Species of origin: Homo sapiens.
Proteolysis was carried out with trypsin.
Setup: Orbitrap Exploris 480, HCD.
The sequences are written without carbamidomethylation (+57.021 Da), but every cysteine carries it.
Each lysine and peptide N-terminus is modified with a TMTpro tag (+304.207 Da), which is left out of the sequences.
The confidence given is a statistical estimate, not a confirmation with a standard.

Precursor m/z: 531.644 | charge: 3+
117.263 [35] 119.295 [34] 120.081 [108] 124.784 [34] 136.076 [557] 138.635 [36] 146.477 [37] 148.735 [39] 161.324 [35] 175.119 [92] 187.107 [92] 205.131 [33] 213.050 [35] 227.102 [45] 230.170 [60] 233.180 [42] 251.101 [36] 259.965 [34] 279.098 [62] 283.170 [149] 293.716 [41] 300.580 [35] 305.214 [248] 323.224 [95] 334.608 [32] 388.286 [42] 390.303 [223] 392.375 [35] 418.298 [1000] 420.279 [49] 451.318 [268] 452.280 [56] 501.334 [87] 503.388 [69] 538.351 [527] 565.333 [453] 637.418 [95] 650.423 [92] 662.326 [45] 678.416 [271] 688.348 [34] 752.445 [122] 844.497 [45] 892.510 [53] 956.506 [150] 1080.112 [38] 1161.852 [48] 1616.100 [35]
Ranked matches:
* LM(+15.99)IYDVSK (99%)
Modifications: oxidation on M2
Calculated monoisotopic mass: 1591.9141 Da
Intensity explained: 74%
Bonds covered: 7 of 7
Observed mass: 1591.910 Da
Stretches of unproven order: none
Labelled peaks: b1 (418.298), Imm-Y (136.076), y2 (538.351), b2 (565.333), b3 (678.416), y1 (451.318), tag ion (305.214), a1 (390.303), b5 (956.506), y4 (752.445), y3 (637.418), int VS (187.107), a3 (650.423), b2-CH4SO (501.334), int YD (279.098), b5-CH4SO (892.510), int YD-CO (251.101)